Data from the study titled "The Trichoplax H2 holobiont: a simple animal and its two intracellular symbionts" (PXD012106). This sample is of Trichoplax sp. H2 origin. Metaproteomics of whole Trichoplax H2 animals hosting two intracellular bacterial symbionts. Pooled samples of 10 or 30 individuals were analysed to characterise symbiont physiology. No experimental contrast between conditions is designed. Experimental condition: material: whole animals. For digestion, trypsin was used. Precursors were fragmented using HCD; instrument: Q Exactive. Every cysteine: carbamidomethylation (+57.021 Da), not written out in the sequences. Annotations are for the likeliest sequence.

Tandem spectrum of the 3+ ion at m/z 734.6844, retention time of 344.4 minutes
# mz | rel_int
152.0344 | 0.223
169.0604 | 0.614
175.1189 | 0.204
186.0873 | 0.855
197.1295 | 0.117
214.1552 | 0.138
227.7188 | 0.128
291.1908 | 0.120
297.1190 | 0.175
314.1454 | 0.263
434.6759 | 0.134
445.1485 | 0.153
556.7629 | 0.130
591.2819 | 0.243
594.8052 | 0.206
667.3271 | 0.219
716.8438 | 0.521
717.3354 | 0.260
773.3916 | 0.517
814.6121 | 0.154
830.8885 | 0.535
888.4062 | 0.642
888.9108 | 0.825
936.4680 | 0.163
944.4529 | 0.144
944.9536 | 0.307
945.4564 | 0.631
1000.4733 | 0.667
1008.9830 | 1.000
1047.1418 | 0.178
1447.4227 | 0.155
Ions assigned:
y1+ +R: 175.1189
y5+: 591.2819
y10++: 594.8052
y12++ +ED: 716.8438
y13++ +I: 773.3916
y14++ +D: 830.8885
y15++ +D: 888.4062
y16++ +L: 944.9536
y17++ +Q: 1008.9830
b2+ +GQ: 186.0873
b3+ +Q: 314.1454
y8-NH3+: 944.4529
y17-NH3++: 1000.4733
b2-NH3+: 169.0604
b3-NH3+: 297.1190
y15++ isotope: 888.9108
y16++ isotope: 945.4564
Putative peptide: GQQLDDIEDRAEQLNQSSR [confident, 99%]
Formula: C87H144N30O37; Calculated mass: 2201.0309 Da; Share of listed intensity explained: 79%; Bonds covered: 9 of 18; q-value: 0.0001; Source protein: V-SNARE coiled-coil homology domain-containing protein (TRIADDRAFT_51531, B3RJN7); Location: 78-96; Measured neutral mass: 2201.031 Da